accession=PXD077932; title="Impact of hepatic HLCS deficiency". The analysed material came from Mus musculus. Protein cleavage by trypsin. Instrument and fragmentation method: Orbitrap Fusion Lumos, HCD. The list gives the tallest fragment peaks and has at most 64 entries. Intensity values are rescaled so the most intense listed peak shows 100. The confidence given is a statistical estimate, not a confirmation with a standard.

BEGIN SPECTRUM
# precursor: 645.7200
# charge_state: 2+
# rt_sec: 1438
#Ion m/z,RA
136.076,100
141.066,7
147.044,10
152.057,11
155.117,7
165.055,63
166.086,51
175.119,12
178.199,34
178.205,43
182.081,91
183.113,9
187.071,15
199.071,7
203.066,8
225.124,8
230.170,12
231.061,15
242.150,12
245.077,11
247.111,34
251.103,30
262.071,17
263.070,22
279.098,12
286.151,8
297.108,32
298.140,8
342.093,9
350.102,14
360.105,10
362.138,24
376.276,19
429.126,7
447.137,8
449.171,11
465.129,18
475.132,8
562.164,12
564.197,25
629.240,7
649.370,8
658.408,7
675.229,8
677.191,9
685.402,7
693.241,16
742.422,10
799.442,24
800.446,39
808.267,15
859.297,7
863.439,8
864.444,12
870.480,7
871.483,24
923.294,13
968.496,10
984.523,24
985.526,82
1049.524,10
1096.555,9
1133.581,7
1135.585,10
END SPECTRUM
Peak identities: imm(Y) = 136.076, y(1)+ = 182.081, b(2)-CH4SO+ = 183.113, b(2)+ = 247.111, y(2)-H2O+ = 279.098, y(2)+ = 297.108, b(3)-CH4SO+ = 298.140, DED-H2O internal = 342.093, M(+15.99)DS internal = 350.102, DED internal = 360.105, b(3)+ = 362.138, DSDE internal = 447.137, b(4)+ = 449.171, M(+15.99)DSD internal = 465.129, DEDD internal = 475.132, b(5)+ = 564.197, b(6)-CH4SO+ = 629.240, b(6)-H2O+ = 675.229, b(6)+ = 693.241, b(7)+ = 808.267, b(8)-CH4SO+ = 859.297, b(8)+ = 923.294
Possible sequences:
1) VM(+15.99)DSDEDDADY - 0.99
Modified residues: oxidation on M2
Molecular formula: C50H71N11O27S
Intensity explained: 39%
From protein: Programmed cell death protein 5 (Pdcd5, P56812)
Protein's organism: Mus musculus